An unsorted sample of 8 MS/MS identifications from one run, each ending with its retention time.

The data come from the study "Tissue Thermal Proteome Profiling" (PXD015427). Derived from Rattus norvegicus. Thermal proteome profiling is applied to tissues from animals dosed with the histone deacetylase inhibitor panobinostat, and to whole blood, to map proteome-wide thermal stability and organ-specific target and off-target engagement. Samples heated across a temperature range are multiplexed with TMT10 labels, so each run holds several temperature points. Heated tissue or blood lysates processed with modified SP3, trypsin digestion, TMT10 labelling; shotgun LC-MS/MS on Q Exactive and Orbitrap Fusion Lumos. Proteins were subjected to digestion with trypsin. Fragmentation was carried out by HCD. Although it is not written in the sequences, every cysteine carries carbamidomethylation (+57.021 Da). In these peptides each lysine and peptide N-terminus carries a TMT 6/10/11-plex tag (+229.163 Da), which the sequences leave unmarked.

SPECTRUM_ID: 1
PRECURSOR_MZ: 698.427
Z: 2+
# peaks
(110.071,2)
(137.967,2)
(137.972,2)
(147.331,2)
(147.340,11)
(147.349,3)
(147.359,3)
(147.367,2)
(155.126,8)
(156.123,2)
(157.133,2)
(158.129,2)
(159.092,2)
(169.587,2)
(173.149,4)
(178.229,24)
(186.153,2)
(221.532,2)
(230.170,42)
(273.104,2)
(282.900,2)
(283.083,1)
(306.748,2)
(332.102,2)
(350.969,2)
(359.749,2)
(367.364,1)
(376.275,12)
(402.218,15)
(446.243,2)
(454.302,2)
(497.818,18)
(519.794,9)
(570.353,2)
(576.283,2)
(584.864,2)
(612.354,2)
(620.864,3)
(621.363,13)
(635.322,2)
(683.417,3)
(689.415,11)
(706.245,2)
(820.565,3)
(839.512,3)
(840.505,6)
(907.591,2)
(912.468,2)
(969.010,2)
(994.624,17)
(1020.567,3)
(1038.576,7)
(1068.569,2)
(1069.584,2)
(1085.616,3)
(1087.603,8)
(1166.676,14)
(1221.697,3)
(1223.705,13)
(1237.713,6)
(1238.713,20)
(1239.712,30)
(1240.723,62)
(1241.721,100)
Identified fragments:
mz,ion
230.170,whole tag
376.275,y1
402.218,b2
454.302,y4(2+)
497.818,y5(2+)
576.283,b4
689.415,precursor-H2O(2+)
820.565,y3
907.591,y4
994.624,y5
1020.567,b6
Proposed sequence: GDSSSKK
ID confidence: 0.90
Eluted at 16.5 min

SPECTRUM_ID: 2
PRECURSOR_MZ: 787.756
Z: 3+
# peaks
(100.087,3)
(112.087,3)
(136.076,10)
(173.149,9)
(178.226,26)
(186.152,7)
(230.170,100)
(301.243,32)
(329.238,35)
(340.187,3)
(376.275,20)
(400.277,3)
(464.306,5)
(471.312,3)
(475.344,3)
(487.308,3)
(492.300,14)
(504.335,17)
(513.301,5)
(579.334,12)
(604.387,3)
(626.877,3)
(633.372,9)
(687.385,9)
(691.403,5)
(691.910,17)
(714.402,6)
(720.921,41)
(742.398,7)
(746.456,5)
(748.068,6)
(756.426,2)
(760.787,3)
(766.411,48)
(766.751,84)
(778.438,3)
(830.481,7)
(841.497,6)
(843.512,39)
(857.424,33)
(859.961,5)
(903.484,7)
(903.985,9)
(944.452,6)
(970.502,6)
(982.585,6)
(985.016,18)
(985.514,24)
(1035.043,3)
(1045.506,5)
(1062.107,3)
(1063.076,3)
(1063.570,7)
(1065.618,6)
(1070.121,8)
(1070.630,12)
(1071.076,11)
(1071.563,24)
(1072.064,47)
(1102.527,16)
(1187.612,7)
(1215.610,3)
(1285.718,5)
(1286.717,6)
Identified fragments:
mz,ion
112.087,immonium R-NH3
136.076,immonium Y
230.170,whole tag
301.243,a1
329.238,b1
340.187,internal-PLE
376.275,y1
464.306,a2
487.308,y2-NH3
492.300,b2
504.335,y2
579.334,b3
633.372,y3
714.402,a4
742.398,b4
746.456,y4
843.512,y5
857.424,b5
944.452,b6
982.585,y6-NH3
1045.506,b7
1102.527,b8
1187.612,a9
1215.610,b9
Proposed sequence: VYSYDSTGIM(+15.99)RPLEQK
ID confidence: 0.99
Eluted at 37.4 min

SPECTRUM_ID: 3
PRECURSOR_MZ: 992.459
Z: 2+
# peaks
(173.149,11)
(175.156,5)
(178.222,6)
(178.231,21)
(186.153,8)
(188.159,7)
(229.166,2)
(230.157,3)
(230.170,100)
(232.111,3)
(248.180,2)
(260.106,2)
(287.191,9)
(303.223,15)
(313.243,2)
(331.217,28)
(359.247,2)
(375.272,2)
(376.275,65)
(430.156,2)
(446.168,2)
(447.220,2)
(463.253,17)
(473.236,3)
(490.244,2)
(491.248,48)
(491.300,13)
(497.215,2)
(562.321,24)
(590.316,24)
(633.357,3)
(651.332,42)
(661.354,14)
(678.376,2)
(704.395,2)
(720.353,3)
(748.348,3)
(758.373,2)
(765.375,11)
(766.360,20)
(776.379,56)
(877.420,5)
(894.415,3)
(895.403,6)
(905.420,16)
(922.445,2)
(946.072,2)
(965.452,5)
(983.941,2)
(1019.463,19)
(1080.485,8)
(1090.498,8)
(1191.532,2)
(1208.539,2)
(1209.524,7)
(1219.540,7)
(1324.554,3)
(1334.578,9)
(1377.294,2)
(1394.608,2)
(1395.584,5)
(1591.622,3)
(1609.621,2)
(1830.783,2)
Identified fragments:
mz,ion
230.170,whole tag
232.111,internal-CV-CO
260.106,internal-CV
303.223,a1
331.217,b1
359.247,y1-NH3
376.275,y1
430.156,internal-ADEN
446.168,internal-CVAD
463.253,a2
473.236,b2-H2O
491.248,b2
491.300,y2
562.321,a3
590.316,b3
633.357,a4
651.332,y3
661.354,b4
748.348,y4-NH3
758.373,b5-H2O
765.375,y4
776.379,b5
894.415,y5
905.420,b6
965.452,y6
983.941,precursor-NH3(2+)
1019.463,b7
1090.498,b8
1208.539,y8
1219.540,b9
1394.608,y10
1591.622,b12-NH3
Proposed sequence: TCVADENAENCDK
ID confidence: 0.99
Eluted at 22.5 min

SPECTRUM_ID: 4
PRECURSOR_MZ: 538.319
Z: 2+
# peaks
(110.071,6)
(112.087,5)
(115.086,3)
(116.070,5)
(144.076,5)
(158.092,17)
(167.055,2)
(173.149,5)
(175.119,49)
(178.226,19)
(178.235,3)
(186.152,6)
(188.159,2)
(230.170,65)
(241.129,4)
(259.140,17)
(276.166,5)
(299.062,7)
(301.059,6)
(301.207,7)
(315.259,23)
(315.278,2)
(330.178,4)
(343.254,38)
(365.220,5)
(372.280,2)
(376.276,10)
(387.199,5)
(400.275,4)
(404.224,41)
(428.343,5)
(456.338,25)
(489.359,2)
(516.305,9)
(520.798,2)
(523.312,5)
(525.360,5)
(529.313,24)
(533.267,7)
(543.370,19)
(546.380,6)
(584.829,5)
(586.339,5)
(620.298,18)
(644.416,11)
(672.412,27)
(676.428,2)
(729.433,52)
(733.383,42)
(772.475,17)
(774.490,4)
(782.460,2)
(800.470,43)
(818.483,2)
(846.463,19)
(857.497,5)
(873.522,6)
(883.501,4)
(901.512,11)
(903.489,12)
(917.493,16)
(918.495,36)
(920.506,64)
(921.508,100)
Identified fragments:
mz,ion
112.087,immonium R-NH3
158.092,y1-NH3
175.119,y1
230.170,whole tag
259.140,y2-NH3
276.166,y2
315.259,a1
330.178,y3-NH3
343.254,b1
387.199,y4-NH3
404.224,y4
428.343,a2
456.338,b2
525.360,b3-H2O
529.313,precursor-H2O(2+)
533.267,y5
543.370,b3
620.298,y6
644.416,a4
672.412,b4
729.433,b5
733.383,y7
772.475,a6
782.460,b6-H2O
800.470,b6
873.522,a7
883.501,b7-H2O
901.512,b7
Proposed sequence: LLSEGATR
ID confidence: 0.99
Eluted at 30.7 min

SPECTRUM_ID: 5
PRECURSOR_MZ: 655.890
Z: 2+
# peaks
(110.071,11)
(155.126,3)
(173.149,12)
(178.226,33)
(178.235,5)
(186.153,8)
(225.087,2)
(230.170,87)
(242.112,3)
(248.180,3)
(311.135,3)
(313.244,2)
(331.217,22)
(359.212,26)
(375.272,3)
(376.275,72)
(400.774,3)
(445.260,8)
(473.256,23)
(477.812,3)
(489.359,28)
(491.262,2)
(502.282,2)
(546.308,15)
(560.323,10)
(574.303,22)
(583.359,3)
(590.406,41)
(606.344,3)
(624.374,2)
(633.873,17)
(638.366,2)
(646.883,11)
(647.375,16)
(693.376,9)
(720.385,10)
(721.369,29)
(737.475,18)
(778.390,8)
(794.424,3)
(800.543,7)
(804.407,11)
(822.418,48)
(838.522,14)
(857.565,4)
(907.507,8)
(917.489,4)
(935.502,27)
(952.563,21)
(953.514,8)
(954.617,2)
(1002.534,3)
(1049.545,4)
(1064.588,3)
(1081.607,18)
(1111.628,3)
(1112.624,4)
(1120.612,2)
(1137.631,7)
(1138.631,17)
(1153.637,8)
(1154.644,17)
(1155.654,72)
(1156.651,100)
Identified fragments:
mz,ion
230.170,whole tag
331.217,a1
359.212,b1
376.275,y1
445.260,a2
473.256,b2
489.359,y2
546.308,a3
574.303,b3
590.406,y3
646.883,precursor-H2O(2+)
647.375,precursor-NH3(2+)
693.376,a4
721.369,b4
737.475,y4
794.424,a5
804.407,b5-H2O
822.418,b5
838.522,y5
907.507,a6
917.489,b6-H2O
935.502,b6
952.563,y6
Proposed sequence: ENTFTIK
ID confidence: 0.99
Eluted at 38.8 min

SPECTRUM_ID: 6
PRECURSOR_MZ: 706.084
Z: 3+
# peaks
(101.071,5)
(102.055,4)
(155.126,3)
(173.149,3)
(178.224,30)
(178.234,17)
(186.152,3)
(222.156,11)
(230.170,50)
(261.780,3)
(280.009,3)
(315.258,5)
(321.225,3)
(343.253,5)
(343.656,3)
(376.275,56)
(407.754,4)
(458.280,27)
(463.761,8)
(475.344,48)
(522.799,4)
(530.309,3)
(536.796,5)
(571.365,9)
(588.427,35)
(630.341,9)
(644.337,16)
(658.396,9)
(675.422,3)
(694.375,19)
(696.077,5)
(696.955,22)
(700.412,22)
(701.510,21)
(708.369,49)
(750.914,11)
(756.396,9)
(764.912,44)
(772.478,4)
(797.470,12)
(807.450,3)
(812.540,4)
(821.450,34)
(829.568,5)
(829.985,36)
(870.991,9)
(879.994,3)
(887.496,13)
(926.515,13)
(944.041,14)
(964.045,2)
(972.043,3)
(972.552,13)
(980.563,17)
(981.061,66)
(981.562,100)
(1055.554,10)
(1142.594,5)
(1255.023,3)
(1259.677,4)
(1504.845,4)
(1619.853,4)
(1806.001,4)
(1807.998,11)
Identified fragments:
mz,ion
101.071,immonium Q
102.055,immonium E
230.170,whole tag
315.258,a1
343.253,b1
376.275,y1
407.754,b5(2+)
458.280,b2
463.761,b6-NH3(2+)
475.344,y2
536.796,b7(2+)
571.365,b3
588.427,y3
644.337,b9(2+)
658.396,b4
700.412,precursor-NH3(3+)
701.510,y4
708.369,b10(2+)
756.396,b11-NH3(2+)
764.912,b11(2+)
797.470,b5-NH3
812.540,y5-NH3
821.450,b12(2+)
829.568,y5
829.985,y12(2+)
870.991,b13(2+)
887.496,y13(2+)
926.515,b6-NH3
1055.554,b7-NH3
1142.594,b8-NH3
Proposed sequence: LDISREESQQLLVK
ID confidence: 0.99
Eluted at 46.0 min

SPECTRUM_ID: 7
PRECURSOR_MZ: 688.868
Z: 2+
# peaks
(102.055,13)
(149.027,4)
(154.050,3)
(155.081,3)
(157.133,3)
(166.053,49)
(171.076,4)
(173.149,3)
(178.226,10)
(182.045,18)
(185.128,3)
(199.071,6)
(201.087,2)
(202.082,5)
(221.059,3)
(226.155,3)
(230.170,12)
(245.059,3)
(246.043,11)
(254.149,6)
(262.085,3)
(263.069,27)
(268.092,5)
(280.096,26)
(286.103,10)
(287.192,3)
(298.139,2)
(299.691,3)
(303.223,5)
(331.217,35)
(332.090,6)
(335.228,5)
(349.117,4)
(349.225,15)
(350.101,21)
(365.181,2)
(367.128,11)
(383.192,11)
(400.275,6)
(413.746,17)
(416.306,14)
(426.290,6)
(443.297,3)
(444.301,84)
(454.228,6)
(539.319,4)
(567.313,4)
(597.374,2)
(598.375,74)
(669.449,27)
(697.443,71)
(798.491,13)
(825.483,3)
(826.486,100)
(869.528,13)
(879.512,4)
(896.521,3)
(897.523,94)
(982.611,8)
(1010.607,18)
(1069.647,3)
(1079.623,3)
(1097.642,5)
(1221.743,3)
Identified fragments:
mz,ion
102.055,immonium E
155.081,internal-PG
157.133,internal-AL-CO
166.053,y1
185.128,internal-AL
201.087,internal-EA
202.082,internal-SN
230.170,whole tag
254.149,internal-PGV
262.085,y2-H2O
263.069,y2-NH3
280.096,y2
303.223,a1
331.217,b1
349.117,y3-H2O
350.101,y3-NH3
367.128,y3
383.192,internal-PGVE
416.306,a2
426.290,b2-H2O
444.301,b2
454.228,internal-PGVEA
567.313,internal-PGVEAL
598.375,b4
669.449,a5
697.443,b5
798.491,a6
826.486,b6
869.528,a7
879.512,b7-H2O
897.523,b7
982.611,a8
1010.607,b8
1069.647,a9
1079.623,b9-H2O
1097.642,b9
Proposed sequence: TLPGVEALSNM(+15.99)
ID confidence: 0.99
Eluted at 49.5 min

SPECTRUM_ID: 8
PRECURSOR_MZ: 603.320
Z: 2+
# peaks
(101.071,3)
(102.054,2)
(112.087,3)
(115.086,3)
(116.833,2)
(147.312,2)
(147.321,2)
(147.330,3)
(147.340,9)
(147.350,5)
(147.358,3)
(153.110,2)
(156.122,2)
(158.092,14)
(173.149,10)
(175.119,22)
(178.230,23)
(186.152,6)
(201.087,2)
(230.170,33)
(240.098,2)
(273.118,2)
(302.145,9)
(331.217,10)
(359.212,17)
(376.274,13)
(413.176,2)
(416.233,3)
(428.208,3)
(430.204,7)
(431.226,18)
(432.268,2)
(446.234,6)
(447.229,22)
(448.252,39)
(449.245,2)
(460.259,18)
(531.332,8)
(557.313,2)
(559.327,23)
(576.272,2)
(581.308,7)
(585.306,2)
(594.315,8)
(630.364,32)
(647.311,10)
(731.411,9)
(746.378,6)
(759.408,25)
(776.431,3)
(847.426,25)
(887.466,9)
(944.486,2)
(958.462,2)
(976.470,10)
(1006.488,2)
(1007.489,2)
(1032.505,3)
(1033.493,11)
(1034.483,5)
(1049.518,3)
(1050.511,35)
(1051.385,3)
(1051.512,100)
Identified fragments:
mz,ion
101.071,immonium Q
102.054,immonium E
112.087,immonium R-NH3
158.092,y1-NH3
175.119,y1
201.087,internal-AE
230.170,whole tag
273.118,internal-QGS
302.145,y3-NH3
331.217,a1
359.212,b1
430.204,y4-NH3
432.268,a2
447.229,y4
460.259,b2
531.332,a3
559.327,b3
576.272,y5
594.315,precursor-H2O(2+)
630.364,b4
647.311,y6
731.411,a5
746.378,y7
759.408,b5
847.426,y8
887.466,b6
944.486,b7
Proposed sequence: ETVAEQGSR
ID confidence: 0.99
Eluted at 16.5 min